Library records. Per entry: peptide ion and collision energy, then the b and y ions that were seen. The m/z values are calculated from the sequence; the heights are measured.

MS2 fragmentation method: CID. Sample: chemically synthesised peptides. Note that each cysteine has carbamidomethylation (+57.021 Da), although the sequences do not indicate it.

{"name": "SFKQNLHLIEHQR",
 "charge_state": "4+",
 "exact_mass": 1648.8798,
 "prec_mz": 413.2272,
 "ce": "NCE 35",
 "ions": [[147.417,1,"y3+++"],[152.092,1,"y2++"],[175.119,5,"y1"],[190.431,1,"y4+++"],[220.622,11,"y3++"],[228.126,1,"y5+++"],[235.108,9,"b2"],[246.134,1,"b4++"],[285.143,4,"y4++"],[303.156,27,"b5++"],[303.178,27,"y2"],[311.507,15,"y7+++"],[323.515,1,"b8+++"],[341.685,10,"y5++"],[349.202,7,"y8+++"],[359.698,5,"b6++"],[361.210,1,"b9+++"],[363.203,2,"b3"],[387.216,7,"y9+++"],[398.227,37,"y6++"],[428.227,7,"b7++"],[429.902,3,"y10+++"],[440.236,17,"y3"],[449.910,12,"b11+++"],[466.757,53,"y7++"],[472.600,100,"y11+++"],[484.769,6,"b8++"],[491.261,2,"b4"],[492.597,3,"b12+++"],[521.623,12,"y12+++"],[523.299,4,"y8++"],[541.311,3,"b9++"],[569.279,18,"y4"],[580.320,4,"y9++"],[605.304,18,"b5"],[605.833,18,"b10++"],[644.349,10,"y10++"],[674.362,2,"b11++"],[682.363,14,"y5"],[708.397,1,"y11++"],[718.388,2,"b6"],[738.391,1,"b12++"],[795.447,3,"y6"],[855.447,1,"b7"],[932.506,1,"y7"],[968.531,1,"b8"],[1045.590,1,"y8"]]}

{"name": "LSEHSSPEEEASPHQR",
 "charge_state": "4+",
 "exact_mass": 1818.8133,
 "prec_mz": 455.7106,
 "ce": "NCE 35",
 "ions": [[147.417,1,"y3+++"],[152.092,1,"y2++"],[175.119,1,"y1"],[201.123,4,"b2"],[208.779,1,"y5+++"],[220.622,2,"y3++"],[232.458,1,"y6+++"],[234.116,1,"b4++"],[269.148,9,"y4++"],[275.472,1,"y7+++"],[277.632,1,"b5++"],[303.178,7,"y2"],[312.664,14,"y5++"],[318.486,2,"y8+++"],[321.148,5,"b6++"],[330.166,1,"b3"],[348.183,13,"y6++"],[361.500,1,"y9+++"],[369.674,3,"b7++"],[393.851,100,"y10+++"],[412.704,11,"y7++"],[422.862,6,"y11+++"],[434.196,27,"b8++"],[440.236,5,"y3"],[467.225,3,"b4"],[477.225,23,"y8++"],[497.559,7,"y13+++"],[498.717,8,"b9++"],[506.555,1,"b14+++"],[537.289,10,"y4"],[540.573,24,"y14+++"],[541.747,11,"y9++"],[549.241,1,"b15+++"],[554.257,5,"b5"],[563.238,3,"b10++"],[569.584,96,"y15+++"],[590.273,40,"y10++"],[598.757,2,"b11++"],[624.321,8,"y5"],[633.789,3,"y11++"],[641.289,20,"b6"],[642.273,6,"b12++"],[677.305,4,"y12++"],[690.799,1,"b13++"],[695.358,2,"y6"],[738.342,1,"b7"],[823.358,1,"b15++"],[824.401,1,"y7"],[867.384,3,"b8"],[953.444,1,"y8"],[996.427,1,"b9"],[1196.507,1,"b11"]]}

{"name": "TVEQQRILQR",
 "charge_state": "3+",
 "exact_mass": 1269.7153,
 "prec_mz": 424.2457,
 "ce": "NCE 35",
 "ions": [[175.119,1,"y1"],[201.123,9,"b2"],[208.634,1,"y3++"],[265.176,1,"y4++"],[303.178,1,"y2"],[330.166,1,"b3"],[343.227,1,"y5++"],[371.696,1,"b6++"],[407.256,2,"y6++"],[416.262,1,"y3"],[428.238,1,"b7++"],[458.225,1,"b4"],[471.286,6,"y7++"],[484.780,1,"b8++"],[529.346,1,"y4"],[535.807,100,"y8++"],[548.809,1,"b9++"],[585.341,3,"y9++"],[586.283,2,"b5"],[742.384,1,"b6"],[855.468,1,"b7"]]}

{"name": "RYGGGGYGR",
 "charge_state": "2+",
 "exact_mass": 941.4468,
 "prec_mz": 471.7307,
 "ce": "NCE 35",
 "ions": [[175.119,33,"y1"],[232.140,4,"y2"],[246.122,8,"b5++"],[255.127,5,"y5++"],[312.148,5,"y7++"],[320.172,6,"b2"],[356.164,10,"b7++"],[377.193,17,"b3"],[384.675,12,"b8++"],[393.680,30,"y8++"],[395.204,14,"y3"],[434.215,24,"b4"],[452.225,61,"y4"],[491.236,11,"b5"],[509.247,12,"y5"],[548.258,35,"b6"],[566.268,22,"y6"],[623.290,56,"y7"],[711.321,59,"b7"],[768.342,58,"b8"],[786.353,100,"y8"]]}

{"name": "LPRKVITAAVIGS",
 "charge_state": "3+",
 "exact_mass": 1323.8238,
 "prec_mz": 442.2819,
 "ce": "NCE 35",
 "ions": [[163.071,4,"y2"],[184.126,1,"b3++"],[211.144,1,"b2"],[248.174,1,"b4++"],[276.155,3,"y3"],[297.708,2,"b5++"],[354.250,9,"b6++"],[367.245,2,"b3"],[375.224,1,"y4"],[404.774,3,"b7++"],[440.292,1,"b8++"],[446.261,1,"y5"],[475.811,7,"b9++"],[495.340,2,"b4"],[517.298,1,"y6"],[525.345,58,"b10++"],[581.887,100,"b11++"],[594.409,3,"b5"],[606.377,1,"y12++"],[610.398,36,"b12++"],[618.346,1,"y7"],[707.493,2,"b6"],[731.430,1,"y8"],[808.540,1,"b7"],[830.498,1,"y9"],[879.577,1,"b8"],[950.615,1,"b9"],[1049.683,1,"b10"]]}

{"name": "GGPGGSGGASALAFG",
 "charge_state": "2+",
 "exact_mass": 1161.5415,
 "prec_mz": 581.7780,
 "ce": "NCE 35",
 "ions": [[212.103,1,"b3"],[223.108,29,"y2"],[269.124,1,"b4"],[294.145,12,"y3"],[326.146,3,"b5"],[407.229,14,"y4"],[413.178,6,"b6"],[470.199,3,"b7"],[478.266,7,"y5"],[527.221,4,"b8"],[565.298,19,"y6"],[598.258,8,"b9"],[636.335,4,"y7"],[685.290,5,"b10"],[693.357,7,"y8"],[750.378,10,"y9"],[756.327,21,"b11"],[837.410,3,"y10"],[869.411,28,"b12"],[894.432,2,"y11"],[940.448,100,"b13"],[951.453,1,"y12"],[1048.506,1,"y13"],[1087.517,1,"b14"],[1105.527,1,"y14"]]}

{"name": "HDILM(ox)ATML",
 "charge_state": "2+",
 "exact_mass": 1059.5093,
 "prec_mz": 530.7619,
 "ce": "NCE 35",
 "ions": [[240.134,1,"b4++"],[253.093,1,"b2"],[263.142,28,"y2"],[349.171,1,"b6++"],[364.190,6,"y3"],[366.177,2,"b3"],[399.694,45,"b7++"],[435.227,13,"y4"],[465.215,100,"b8++"],[479.261,8,"b4"],[582.263,6,"y5"],[626.297,18,"b5"],[695.347,1,"y6"],[697.334,11,"b6"],[798.381,57,"b7"],[808.431,1,"y7"],[923.458,1,"y8"],[929.422,38,"b8"]]}

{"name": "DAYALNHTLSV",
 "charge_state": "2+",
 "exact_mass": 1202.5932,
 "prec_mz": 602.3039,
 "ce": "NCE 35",
 "ions": [[187.071,3,"b2"],[205.118,35,"y2"],[278.658,1,"y5++"],[318.202,2,"y3"],[350.135,9,"b3"],[392.222,1,"y7++"],[393.182,1,"b7++"],[419.250,3,"y4"],[421.172,10,"b4"],[427.740,1,"y8++"],[443.706,2,"b8++"],[500.248,18,"b9++"],[509.272,24,"y9++"],[534.256,25,"b5"],[543.764,88,"b10++"],[556.309,4,"y5"],[648.299,2,"b6"],[670.352,13,"y6"],[783.436,14,"y7"],[785.358,7,"b7"],[854.473,16,"y8"],[886.405,7,"b8"],[999.489,100,"b9"],[1017.536,2,"y9"],[1086.521,13,"b10"],[1088.573,1,"y10"]]}

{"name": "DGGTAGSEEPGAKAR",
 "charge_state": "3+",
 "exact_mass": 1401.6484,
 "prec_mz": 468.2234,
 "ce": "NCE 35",
 "ions": [[173.056,6,"b2"],[175.119,6,"y1"],[223.148,1,"y4++"],[230.077,3,"b3"],[246.156,1,"y2"],[300.185,8,"y6++"],[331.125,6,"b4"],[364.706,5,"y7++"],[374.251,3,"y3"],[402.162,100,"b5"],[429.227,22,"y8++"],[445.288,7,"y4"],[459.183,41,"b6"],[472.743,3,"y9++"],[501.254,53,"y10++"],[536.773,32,"y11++"],[546.215,2,"b7"],[579.257,4,"b13++"],[587.297,13,"y12++"],[599.362,2,"y6"],[614.776,4,"b14++"],[615.807,25,"y13++"],[644.318,5,"y14++"],[675.258,2,"b8"],[728.405,1,"y7"],[804.301,1,"b9"],[901.353,1,"b10"],[944.480,1,"y9"],[958.375,1,"b11"],[1029.412,1,"b12"]]}

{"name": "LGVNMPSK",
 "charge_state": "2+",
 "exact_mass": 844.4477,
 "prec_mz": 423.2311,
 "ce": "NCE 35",
 "ions": [[147.113,4,"y1"],[171.113,10,"b2"],[234.145,1,"y2"],[270.181,6,"b3"],[331.198,21,"y3"],[338.178,8,"y6++"],[366.689,100,"y7++"],[384.224,4,"b4"],[462.238,10,"y4"],[515.265,6,"b5"],[576.281,34,"y5"],[612.317,1,"b6"],[675.349,27,"y6"],[699.349,4,"b7"],[732.371,39,"y7"]]}

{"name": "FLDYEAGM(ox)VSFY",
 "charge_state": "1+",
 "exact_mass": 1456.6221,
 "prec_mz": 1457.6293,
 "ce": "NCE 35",
 "ions": [[416.182,1,"y3"],[515.250,1,"y4"],[539.250,1,"b4"],[662.285,3,"y5"],[668.293,4,"b5"],[719.307,8,"y6"],[739.330,6,"b6"],[790.344,14,"y7"],[796.351,7,"b7"],[919.387,6,"y8"],[943.387,33,"b8"],[1042.455,100,"b9"],[1082.450,9,"y9"],[1129.487,35,"b10"],[1197.477,4,"y10"],[1276.555,94,"b11"],[1310.561,1,"y11"]]}

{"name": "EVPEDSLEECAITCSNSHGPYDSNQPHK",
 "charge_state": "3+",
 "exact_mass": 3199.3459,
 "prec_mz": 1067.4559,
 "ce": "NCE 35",
 "ions": [[381.224,3,"y3"],[413.196,1,"y7++"],[543.254,4,"y9++"],[570.241,1,"b5"],[571.765,4,"y10++"],[640.294,5,"y11++"],[657.273,4,"b6"],[683.810,8,"y12++"],[710.358,23,"y6"],[770.357,4,"b7"],[784.348,17,"y14++"],[825.385,7,"y7"],[899.399,7,"b8"],[914.887,100,"y16++"],[971.429,22,"y17++"],[988.448,3,"y8"],[1006.948,15,"y18++"],[1029.923,12,"b18++"],[1058.433,42,"b19++"],[1085.501,5,"y9"],[1086.963,17,"y19++"],[1142.522,7,"y10"],[1246.005,9,"b22++"],[1259.510,4,"b11"],[1289.521,4,"b23++"],[1346.542,2,"b24++"],[1366.613,2,"y12"],[1372.594,6,"b12"],[1373.577,28,"y24++"],[1459.098,3,"b26++"],[1473.641,2,"b13"],[1480.656,3,"y13"],[1527.627,4,"b27++"],[1536.159,6,"y27++"],[1633.672,4,"b14"],[1727.719,1,"y15"],[1828.767,2,"y16"]]}

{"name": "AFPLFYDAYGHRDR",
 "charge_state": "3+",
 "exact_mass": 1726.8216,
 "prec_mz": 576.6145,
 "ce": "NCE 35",
 "ions": [[175.119,1,"y1"],[219.113,4,"b2"],[223.627,1,"y3++"],[290.146,1,"y2"],[292.157,1,"y4++"],[316.166,1,"b3"],[320.667,1,"y5++"],[402.199,1,"y6++"],[429.250,2,"b4"],[437.718,4,"y7++"],[446.247,1,"y3"],[495.231,1,"y8++"],[583.306,1,"y4"],[640.327,1,"y5"],[641.798,1,"b11++"],[650.297,9,"y10++"],[706.839,5,"y11++"],[719.849,1,"b12++"],[739.381,1,"b6"],[755.365,100,"y12++"],[777.362,1,"b13++"],[803.391,1,"y6"],[828.900,1,"y13++"],[854.408,1,"b7"],[874.428,1,"y7"],[925.445,1,"b8"],[1088.509,1,"b9"],[1152.518,1,"y9"]]}

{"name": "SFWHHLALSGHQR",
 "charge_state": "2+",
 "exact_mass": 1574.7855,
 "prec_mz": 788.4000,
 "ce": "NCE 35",
 "ions": [[235.108,1,"b2"],[303.178,7,"y2"],[349.191,1,"y6++"],[384.709,1,"y7++"],[421.187,3,"b3"],[440.217,4,"b7++"],[440.236,4,"y3"],[441.251,2,"y8++"],[496.759,1,"b8++"],[497.258,16,"y4"],[509.781,12,"y9++"],[540.275,3,"b9++"],[558.246,27,"b4"],[578.310,21,"y10++"],[584.290,37,"y5"],[637.315,4,"b11++"],[671.350,25,"y11++"],[695.305,37,"b5"],[697.374,32,"y6"],[701.344,12,"b12++"],[768.411,78,"y7"],[808.389,32,"b6"],[879.426,21,"b7"],[881.495,74,"y8"],[992.510,19,"b8"],[1018.554,100,"y9"],[1079.542,5,"b9"],[1136.564,4,"b10"],[1155.613,12,"y10"],[1273.623,6,"b11"],[1341.692,2,"y11"],[1401.681,6,"b12"]]}